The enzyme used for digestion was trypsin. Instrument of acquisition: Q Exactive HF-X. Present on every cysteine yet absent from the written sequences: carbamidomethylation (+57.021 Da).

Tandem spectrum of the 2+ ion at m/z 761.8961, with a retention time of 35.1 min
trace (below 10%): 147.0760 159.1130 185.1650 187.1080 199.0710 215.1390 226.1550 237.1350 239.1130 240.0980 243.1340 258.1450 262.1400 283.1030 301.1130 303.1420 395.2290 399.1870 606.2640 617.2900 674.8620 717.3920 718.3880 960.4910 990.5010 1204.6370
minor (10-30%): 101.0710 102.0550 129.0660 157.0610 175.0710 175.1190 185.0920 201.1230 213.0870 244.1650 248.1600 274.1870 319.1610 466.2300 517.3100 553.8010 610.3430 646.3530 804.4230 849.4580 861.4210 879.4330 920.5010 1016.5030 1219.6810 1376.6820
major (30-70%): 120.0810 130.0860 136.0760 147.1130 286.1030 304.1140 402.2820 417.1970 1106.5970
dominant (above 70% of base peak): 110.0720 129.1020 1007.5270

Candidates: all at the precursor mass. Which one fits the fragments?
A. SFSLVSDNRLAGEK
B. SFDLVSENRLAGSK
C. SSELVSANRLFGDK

Candidate C, SSELVSANRLFGDK. Matching the b and y ions to the spectrum gives 3 for A, 3 for B and 18 for C.

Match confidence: 0.99
Annotated peaks:
147.11,y1
262.14,y2
319.16,y3
466.23,y4
849.46,y7
920.50,y8
1007.53,y9
1106.60,y10
553.80,y10²⁺
1219.68,y11
610.34,y11²⁺
674.86,y12²⁺
718.39,y13²⁺
175.07,b2
304.11,b3
417.20,b4
1204.64,b11
1376.68,b13
129.10,y1-H2O
130.09,y1-NH3
990.50,y9-NH3
157.06,b2-H2O
286.10,b3-H2O
399.19,b4-H2O
147.08,a2
159.11,internal VS-CO
187.11,internal VS
215.14,internal EL-CO
243.13,internal EL
258.15,internal VSA
102.06,immonium E
120.08,immonium F